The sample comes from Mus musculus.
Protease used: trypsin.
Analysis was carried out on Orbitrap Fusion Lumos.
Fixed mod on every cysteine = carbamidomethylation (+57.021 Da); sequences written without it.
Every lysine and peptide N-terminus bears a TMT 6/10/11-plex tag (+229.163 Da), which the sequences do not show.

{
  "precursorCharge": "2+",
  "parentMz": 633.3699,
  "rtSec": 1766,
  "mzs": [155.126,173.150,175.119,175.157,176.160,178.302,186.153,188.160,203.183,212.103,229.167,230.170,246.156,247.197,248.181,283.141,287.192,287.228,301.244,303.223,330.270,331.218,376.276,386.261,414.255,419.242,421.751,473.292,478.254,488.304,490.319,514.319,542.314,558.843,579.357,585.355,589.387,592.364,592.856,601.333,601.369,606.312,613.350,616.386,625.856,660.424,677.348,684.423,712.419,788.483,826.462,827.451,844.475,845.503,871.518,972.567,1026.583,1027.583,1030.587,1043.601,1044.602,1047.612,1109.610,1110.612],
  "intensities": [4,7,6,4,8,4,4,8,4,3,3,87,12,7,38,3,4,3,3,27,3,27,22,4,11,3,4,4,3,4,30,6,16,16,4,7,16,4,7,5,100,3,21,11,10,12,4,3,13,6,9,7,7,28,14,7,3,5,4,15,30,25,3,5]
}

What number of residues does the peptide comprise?
Peptide length = 7 residues.

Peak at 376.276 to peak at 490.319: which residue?
Between the peaks lies a gap of 114.043, matching asparagine (N), for which the residue mass is 114.043.

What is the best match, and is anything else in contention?
1. TM(+15.99)QAVNK	confident

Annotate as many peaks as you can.
* 601.37 = prec-CH4SO^2
* 230.17 = tag ion
* 490.32 = y2
* 303.22 = a1
* 331.22 = b1
* 376.28 = y1
* 613.35 = b4-CH4SO
* 589.39 = y3
* 542.31 = b3-CH4SO
* 871.52 = y6-CH4SO
* 712.42 = b5-CH4SO
* 660.42 = y4
* 414.26 = b2-CH4SO
* 826.46 = b6-CH4SO
* 788.48 = y5
* 473.29 = y2-NH3
* 677.35 = b4
* 478.25 = b2
* 606.31 = b3